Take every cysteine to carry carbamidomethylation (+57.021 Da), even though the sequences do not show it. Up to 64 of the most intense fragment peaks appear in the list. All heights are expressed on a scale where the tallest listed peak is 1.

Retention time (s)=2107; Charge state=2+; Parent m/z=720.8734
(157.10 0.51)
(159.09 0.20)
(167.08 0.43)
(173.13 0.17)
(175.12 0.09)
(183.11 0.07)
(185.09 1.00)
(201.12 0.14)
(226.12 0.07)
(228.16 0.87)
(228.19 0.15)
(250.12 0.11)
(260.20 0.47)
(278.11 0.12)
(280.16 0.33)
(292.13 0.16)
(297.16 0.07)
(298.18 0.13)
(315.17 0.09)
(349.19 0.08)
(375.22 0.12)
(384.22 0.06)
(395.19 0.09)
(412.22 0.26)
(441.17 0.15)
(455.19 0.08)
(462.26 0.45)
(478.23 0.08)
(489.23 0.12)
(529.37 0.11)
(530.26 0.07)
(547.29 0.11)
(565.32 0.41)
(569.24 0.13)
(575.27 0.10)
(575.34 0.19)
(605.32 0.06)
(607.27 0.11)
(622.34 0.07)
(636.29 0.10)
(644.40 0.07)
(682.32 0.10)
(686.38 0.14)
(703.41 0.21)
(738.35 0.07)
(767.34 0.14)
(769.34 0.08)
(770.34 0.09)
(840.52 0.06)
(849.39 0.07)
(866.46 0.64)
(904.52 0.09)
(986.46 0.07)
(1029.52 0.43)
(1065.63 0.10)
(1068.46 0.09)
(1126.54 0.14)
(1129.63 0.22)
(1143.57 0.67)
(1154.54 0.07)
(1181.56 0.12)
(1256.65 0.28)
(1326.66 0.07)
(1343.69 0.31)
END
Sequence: PSINYYQISDIK (99%)
Chemical formula: C66H101N15O21
Calculated monoisotopic mass: 1439.7296 Da
Matched intensity: 70%
Cleavages seen: 10 of 11
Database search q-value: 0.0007
Species: Equus caballus
Order not shown by the fragments: I11-K12
Annotated peaks: {"y2": 260.20, "y3": 375.22, "y4": 462.26, "y5": 575.34, "y6": 703.41, "y7": 866.46, "y8": 1029.52, "y9": 1143.57, "y10": 1256.65, "y11": 1343.69, "b2": 185.09, "b3": 298.18, "b4": 412.22, "b5": 575.27, "b6": 738.35, "b10": 1181.56, "y6-NH3": 686.38, "y9-NH3": 1126.54, "y11-NH3": 1326.66, "b2-H2O": 167.08, "b3-H2O": 280.16, "b4-NH3": 395.19, "b7-NH3": 849.39, "a2": 157.10, "a4": 384.22, "a5": 547.29, "internal SI-CO": 173.13, "internal SI-H2O": 183.11, "internal SI": 201.12, "internal NY-CO": 250.12, "internal NY": 278.11, "internal YQ": 292.13, "internal SIN-H2O": 297.16, "internal SIN": 315.17, "internal NYY": 441.17, "internal YYQ": 455.19, "internal NYYQ": 569.24}

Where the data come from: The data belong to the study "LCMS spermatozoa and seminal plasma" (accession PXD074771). Source organism: Equus caballus. The sample: material: spermatozoa (semen pellet). Digestion protease: trypsin. Fragment spectra were generated by HCD and measured on Q Exactive HF.